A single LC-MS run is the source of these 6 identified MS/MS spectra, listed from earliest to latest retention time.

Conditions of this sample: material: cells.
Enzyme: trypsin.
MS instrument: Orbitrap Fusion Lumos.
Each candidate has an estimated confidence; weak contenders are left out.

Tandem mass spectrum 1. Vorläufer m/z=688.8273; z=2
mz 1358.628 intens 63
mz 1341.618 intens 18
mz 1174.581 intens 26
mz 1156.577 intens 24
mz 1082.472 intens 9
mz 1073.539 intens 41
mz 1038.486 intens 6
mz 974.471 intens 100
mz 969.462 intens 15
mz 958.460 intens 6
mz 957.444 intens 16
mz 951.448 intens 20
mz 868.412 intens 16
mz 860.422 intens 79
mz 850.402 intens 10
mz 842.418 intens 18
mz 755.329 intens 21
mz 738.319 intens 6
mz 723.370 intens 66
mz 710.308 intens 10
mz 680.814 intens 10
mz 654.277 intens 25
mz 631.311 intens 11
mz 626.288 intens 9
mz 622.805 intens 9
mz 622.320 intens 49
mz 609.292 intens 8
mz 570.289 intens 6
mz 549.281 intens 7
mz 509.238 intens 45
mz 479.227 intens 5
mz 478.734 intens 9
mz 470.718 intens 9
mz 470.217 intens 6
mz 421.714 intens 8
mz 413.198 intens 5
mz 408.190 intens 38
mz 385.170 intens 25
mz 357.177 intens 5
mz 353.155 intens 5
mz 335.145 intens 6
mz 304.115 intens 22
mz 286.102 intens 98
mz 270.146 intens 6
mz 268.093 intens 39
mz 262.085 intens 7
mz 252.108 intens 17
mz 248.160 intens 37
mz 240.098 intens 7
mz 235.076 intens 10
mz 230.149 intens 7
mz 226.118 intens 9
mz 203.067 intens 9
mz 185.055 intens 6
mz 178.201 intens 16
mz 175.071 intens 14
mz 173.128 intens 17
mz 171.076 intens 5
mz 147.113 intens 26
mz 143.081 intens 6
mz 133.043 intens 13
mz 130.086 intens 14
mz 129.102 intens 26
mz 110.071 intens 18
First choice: DSTVNHTLTC[+57.0215]TK
Probability: 99%
Alternative assignments: -
Fragment assignments: [(974.471, "y8"), (286.102, "b3-H2O"), (860.422, "y7"), (723.370, "y6"), (622.320, "y5"), (509.238, "y4"), (1073.539, "y9"), (408.190, "y3"), (248.160, "y2"), (147.113, "y1"), (1174.581, "y10"), (129.102, "y1-H2O"), (654.277, "b6"), (385.170, "b4-H2O"), (1156.577, "y10-H2O"), (304.115, "b3"), (755.329, "b7"), (951.448, "b9-H2O"), (842.418, "y7-H2O"), (110.071, "imm H"), (252.108, "internal NH"), (957.444, "y8-NH3"), (868.412, "b8"), (969.462, "b9"), (175.071, "a2"), (130.086, "y1-NH3"), (133.043, "imm C(cam)"), (631.311, "y11++"), (850.402, "b8-H2O"), (203.067, "b2"), (478.734, "y8-H2O++"), (622.805, "y11-NH3++"), (626.288, "a6"), (421.714, "y7-H2O++"), (230.149, "y2-H2O"), (262.085, "internal TC[+57.0215]"), (185.055, "b2-H2O"), (335.145, "internal NHT-H2O"), (479.227, "y8-NH3++"), (353.155, "internal NHT")]

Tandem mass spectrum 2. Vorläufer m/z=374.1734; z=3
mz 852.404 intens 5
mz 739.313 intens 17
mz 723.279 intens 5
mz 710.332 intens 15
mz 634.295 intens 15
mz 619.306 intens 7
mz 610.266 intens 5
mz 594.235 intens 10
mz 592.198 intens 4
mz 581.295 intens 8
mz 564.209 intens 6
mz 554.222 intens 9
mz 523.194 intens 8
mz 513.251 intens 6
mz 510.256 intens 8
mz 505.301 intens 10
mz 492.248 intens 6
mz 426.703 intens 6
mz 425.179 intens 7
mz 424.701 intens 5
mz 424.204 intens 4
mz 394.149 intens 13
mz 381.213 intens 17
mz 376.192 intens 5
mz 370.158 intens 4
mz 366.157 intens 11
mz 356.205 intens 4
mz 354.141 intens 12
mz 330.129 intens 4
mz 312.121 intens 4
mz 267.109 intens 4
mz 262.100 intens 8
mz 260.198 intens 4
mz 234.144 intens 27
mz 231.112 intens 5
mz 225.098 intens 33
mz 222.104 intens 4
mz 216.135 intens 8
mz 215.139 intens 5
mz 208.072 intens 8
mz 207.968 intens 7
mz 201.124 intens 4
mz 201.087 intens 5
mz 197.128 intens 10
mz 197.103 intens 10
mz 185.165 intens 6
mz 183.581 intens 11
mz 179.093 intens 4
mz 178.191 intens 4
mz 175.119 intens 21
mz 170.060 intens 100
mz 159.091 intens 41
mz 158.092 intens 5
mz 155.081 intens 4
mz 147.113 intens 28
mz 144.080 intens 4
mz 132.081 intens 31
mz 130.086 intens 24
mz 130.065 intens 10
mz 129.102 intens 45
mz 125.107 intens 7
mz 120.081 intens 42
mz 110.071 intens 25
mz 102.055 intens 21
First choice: WSHEAEFSK
Probability: 99%
Alternative assignments: -
Fragment assignments: [(129.102, "y1-H2O"), (120.081, "imm F"), (159.091, "imm W"), (147.113, "y1"), (234.144, "y2"), (110.071, "imm H"), (130.086, "y1-NH3"), (102.055, "imm E"), (381.213, "y3"), (710.332, "y6"), (354.141, "internal SHE"), (510.256, "y4"), (581.295, "y5"), (216.135, "y2-H2O"), (425.179, "internal SHEA"), (492.248, "y4-H2O"), (330.129, "internal EAE"), (312.121, "internal EAE-H2O"), (424.204, "y7++")]

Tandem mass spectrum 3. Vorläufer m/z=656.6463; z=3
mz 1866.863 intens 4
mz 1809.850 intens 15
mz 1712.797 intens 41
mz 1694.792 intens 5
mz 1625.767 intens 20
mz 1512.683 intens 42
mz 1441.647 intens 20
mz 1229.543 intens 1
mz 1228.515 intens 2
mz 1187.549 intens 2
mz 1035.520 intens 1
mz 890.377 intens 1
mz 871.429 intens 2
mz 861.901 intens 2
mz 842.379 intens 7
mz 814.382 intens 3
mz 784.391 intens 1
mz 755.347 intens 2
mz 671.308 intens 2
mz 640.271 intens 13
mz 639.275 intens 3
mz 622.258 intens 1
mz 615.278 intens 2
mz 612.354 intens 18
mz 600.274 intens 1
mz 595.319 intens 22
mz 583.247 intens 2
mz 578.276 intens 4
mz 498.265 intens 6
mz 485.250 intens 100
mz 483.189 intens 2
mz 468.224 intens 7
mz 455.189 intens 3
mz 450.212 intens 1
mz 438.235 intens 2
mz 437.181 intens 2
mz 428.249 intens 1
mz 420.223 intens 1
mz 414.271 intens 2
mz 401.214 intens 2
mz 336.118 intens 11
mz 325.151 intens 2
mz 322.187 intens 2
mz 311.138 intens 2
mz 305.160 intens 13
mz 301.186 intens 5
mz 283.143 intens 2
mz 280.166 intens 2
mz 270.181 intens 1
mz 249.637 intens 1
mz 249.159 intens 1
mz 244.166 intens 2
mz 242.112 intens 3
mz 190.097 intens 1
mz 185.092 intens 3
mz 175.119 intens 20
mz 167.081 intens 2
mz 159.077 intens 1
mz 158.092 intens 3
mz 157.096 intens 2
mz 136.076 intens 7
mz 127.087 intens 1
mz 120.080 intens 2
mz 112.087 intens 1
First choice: TGPSLAGRPSSDSC[+57.0215]PPPER
Probability: 99%
Alternative assignments: -
Fragment assignments: [(1512.683, "y14"), (1712.797, "y16"), (595.319, "y5"), (1625.767, "y15"), (1441.647, "y13"), (175.119, "y1"), (1809.850, "y17"), (842.379, "y7"), (498.265, "y4"), (1694.792, "y16-H2O"), (1866.863, "y18"), (158.092, "y1-NH3"), (185.092, "internal PS"), (242.112, "internal GPS"), (1228.515, "y11"), (157.096, "internal PS-CO"), (167.081, "internal PS-H2O"), (438.235, "b5-H2O"), (755.347, "y6"), (401.214, "y3"), (325.151, "b4-H2O"), (159.077, "b2"), (249.637, "y4++"), (112.087, "imm R-NH3")]

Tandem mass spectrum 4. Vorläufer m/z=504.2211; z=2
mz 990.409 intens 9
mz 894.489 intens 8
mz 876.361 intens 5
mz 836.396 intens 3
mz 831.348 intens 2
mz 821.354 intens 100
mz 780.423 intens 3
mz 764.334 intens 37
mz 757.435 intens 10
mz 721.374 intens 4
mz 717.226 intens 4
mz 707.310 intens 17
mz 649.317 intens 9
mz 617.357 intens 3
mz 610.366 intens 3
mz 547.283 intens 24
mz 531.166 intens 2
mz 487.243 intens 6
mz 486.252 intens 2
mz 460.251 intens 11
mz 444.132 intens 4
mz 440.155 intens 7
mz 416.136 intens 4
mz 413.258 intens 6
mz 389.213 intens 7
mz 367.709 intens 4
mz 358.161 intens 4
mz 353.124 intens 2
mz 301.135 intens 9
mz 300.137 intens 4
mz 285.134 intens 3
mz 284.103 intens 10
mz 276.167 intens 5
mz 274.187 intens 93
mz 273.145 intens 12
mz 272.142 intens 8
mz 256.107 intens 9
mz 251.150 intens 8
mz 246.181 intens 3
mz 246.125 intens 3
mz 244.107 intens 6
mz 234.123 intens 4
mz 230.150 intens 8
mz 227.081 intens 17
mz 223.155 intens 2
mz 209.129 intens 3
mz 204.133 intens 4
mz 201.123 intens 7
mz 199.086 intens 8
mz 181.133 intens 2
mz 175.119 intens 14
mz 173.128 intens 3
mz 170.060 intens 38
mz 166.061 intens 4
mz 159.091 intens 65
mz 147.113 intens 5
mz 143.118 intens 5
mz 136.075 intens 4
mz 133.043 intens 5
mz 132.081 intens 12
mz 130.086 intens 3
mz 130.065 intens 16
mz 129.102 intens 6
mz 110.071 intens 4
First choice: WGGC[+57.0215]SADVR
Probability: 99%
Alternative assignments: -
Fragment assignments: [(821.354, "y8"), (274.187, "y2"), (159.091, "imm W"), (764.334, "y7"), (547.283, "y5"), (707.310, "y6"), (175.119, "y1"), (460.251, "y4"), (389.213, "y3"), (244.107, "b2"), (133.043, "imm C(cam)")]
Probably mixed in: LHFHNLVK, 2+, precursor 504.29. Ions: y1 147.113, y2 246.181, b2 251.150, y5 610.366, b5 649.317, y6 757.435, y7 894.489

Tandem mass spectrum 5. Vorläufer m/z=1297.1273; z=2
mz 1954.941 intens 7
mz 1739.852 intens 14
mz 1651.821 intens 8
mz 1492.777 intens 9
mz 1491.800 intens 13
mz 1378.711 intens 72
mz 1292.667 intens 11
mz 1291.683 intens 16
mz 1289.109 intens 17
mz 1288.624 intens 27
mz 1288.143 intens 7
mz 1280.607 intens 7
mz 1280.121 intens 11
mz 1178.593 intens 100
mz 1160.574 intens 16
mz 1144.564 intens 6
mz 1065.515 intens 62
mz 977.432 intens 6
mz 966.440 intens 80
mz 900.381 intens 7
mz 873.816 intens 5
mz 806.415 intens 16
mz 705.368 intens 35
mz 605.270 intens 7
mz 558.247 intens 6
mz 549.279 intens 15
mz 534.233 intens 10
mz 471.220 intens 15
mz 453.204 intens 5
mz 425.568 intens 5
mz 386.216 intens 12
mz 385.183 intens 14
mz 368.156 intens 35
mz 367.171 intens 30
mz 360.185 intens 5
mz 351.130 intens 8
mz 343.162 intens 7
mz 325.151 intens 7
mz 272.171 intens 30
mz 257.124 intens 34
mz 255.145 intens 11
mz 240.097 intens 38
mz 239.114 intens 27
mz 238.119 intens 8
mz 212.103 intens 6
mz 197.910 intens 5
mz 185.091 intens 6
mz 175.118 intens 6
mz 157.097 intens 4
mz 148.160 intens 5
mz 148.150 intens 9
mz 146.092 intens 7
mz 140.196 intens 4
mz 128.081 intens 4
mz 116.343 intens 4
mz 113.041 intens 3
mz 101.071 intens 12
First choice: QQQPSASQSC[+57.0215]ISILVC[+57.0215]TGVYNPR
Probability: 99%
Alternative assignments: -
Fragment assignments: [(1178.593, "y10"), (966.440, "y8"), (1378.711, "y12"), (1065.515, "y9"), (240.097, "b2-NH3"), (368.156, "b3-NH3"), (705.368, "y6"), (257.124, "b2"), (272.171, "y2"), (367.171, "b3-H2O"), (239.114, "b2-H2O"), (1288.624, "precursor-NH3++"), (1160.574, "y10-H2O"), (1291.683, "y11"), (806.415, "y7"), (471.220, "internal PSASQ"), (549.279, "y4"), (385.183, "b3"), (1491.800, "y13"), (101.071, "a1"), (386.216, "y3"), (255.145, "y2-NH3"), (1651.821, "y14"), (343.162, "internal PSAS"), (185.091, "internal PS"), (558.247, "internal PSASQS"), (212.103, "internal NP"), (175.118, "y1"), (157.097, "internal GV")]

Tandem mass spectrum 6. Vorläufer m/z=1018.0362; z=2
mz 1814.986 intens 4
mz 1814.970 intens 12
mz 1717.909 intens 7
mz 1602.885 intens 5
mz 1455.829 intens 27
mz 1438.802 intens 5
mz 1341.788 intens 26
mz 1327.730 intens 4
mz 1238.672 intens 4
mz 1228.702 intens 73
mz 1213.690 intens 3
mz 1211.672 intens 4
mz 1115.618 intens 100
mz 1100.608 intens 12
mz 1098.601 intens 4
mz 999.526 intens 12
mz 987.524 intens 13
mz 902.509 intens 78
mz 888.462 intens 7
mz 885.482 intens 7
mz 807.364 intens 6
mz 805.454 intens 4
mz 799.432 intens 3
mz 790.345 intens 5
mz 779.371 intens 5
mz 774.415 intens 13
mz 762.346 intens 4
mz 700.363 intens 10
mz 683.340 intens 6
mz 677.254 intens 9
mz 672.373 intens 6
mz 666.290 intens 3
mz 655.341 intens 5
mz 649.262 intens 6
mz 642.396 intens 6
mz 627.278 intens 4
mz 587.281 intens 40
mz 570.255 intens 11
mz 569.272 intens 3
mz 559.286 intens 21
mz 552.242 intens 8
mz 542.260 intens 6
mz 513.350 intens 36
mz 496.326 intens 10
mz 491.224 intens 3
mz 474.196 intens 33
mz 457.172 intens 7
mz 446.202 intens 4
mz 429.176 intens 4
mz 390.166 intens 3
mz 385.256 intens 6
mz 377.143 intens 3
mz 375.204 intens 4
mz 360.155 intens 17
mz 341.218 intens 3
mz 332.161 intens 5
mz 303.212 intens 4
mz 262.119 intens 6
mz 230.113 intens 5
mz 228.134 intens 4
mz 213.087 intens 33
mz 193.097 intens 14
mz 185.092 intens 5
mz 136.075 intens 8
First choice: GYPDFNLIVNPYEPIRK
Probability: 99%
Alternative assignments: -
Fragment assignments: [(1115.618, "y9"), (902.509, "y7"), (1228.702, "y10"), (587.281, "internal PDFNL"), (513.350, "y4"), (213.087, "internal PD"), (474.196, "internal PDFN"), (1455.829, "y12"), (1341.788, "y11"), (360.155, "internal PDF"), (193.097, "a2"), (999.526, "y8-NH3"), (496.326, "y4-NH3"), (700.363, "internal PDFNLI"), (677.254, "b6-NH3"), (136.075, "imm Y"), (885.482, "y7-NH3"), (1717.909, "y14"), (642.396, "y5"), (262.119, "internal FN"), (807.364, "b7"), (1602.885, "y13"), (779.371, "a7"), (185.092, "internal PD-CO"), (790.345, "b7-NH3"), (1438.802, "y12-NH3"), (1211.672, "y10-NH3"), (805.454, "y6"), (375.204, "internal FNL"), (1098.601, "y9-NH3"), (228.134, "internal NL"), (1814.986, "y15"), (303.212, "y2"), (341.218, "internal NLI"), (390.166, "internal PYE"), (377.143, "internal DFN")]